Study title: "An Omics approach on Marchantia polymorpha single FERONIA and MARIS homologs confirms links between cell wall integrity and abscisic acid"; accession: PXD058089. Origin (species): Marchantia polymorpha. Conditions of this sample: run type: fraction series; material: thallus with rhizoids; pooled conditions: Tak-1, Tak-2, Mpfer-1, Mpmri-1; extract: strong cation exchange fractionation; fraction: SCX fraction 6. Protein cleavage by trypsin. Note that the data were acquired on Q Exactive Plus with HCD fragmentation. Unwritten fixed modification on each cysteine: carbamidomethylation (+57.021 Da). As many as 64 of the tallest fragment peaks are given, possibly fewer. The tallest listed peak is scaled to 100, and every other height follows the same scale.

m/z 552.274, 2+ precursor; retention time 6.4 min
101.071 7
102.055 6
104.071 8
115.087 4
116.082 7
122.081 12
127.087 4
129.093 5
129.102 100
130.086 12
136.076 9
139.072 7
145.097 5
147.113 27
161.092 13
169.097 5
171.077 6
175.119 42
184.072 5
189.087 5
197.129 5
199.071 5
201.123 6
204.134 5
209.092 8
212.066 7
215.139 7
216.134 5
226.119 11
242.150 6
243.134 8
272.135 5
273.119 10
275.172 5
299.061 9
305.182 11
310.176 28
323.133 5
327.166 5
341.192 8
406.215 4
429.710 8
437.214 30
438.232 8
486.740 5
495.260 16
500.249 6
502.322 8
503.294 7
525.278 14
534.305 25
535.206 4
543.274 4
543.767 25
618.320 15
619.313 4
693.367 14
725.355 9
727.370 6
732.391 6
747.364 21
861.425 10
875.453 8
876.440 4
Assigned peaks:
- 175.119: y1
- 543.767: precursor-NH3²⁺
- 747.364: y6
- 618.320: y5
- 875.453: y7
- 438.232: y7²⁺
- 101.071: imm. Q
- 503.294: y4
- 212.066: b2-NH3
- 102.055: imm. E
- 486.740: y8-NH3²⁺
- 543.274: precursor-H2O²⁺
ID: NNKEDSLQR
Reliability: 99%
Modified residues: none
Chemical formula: C43H74N16O18
Bonds covered: 5 of 8
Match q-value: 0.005
Order taken from the database: S6-Q8